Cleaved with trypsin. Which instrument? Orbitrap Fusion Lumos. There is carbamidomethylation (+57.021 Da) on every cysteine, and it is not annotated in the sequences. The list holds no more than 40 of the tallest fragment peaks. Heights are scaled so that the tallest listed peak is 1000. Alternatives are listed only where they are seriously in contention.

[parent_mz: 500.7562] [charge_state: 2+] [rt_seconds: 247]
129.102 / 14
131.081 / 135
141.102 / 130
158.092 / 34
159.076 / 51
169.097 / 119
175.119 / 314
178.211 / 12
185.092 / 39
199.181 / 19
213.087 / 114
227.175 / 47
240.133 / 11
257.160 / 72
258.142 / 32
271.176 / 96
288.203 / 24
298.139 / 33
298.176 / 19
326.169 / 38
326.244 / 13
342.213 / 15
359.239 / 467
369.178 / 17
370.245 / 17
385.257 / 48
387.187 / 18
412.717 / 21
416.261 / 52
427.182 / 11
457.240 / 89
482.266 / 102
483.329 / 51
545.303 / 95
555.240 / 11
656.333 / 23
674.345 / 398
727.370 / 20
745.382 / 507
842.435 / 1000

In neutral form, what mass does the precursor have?
It is 999.498 Da, since (m/z − 1.00728) × 2 gives that value.

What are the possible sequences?
SAPAEEQLR
Assignment confidence: confident, 99%
Other possibilities: none in contention

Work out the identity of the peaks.
842.44 -> y7, 745.38 -> y6, 674.35 -> y5, 175.12 -> y1, 131.08 -> a2, 141.10 -> AP-CO internal, 169.10 -> AP internal, 271.18 -> y2-NH3, 545.30 -> y4, 457.24 -> y8 2+, 416.26 -> y3, 159.08 -> b2, 158.09 -> y1-NH3, 298.14 -> PAE internal, 288.20 -> y2, 656.33 -> y5-H2O, 412.72 -> y7-H2O 2+, 727.37 -> y6-H2O, 369.18 -> APAE internal, 427.18 -> PAEE internal, 240.13 -> APA internal, 555.24 -> PAEEQ internal

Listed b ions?
b2.

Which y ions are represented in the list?
y1, y2, y3, y4, y5, y6, y7 and y8.

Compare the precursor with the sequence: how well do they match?
Error in ppm: -0.7 (calculated m/z 500.7565).

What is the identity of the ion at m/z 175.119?
m/z 175.119 is y1: the last residue (R), charge 1+.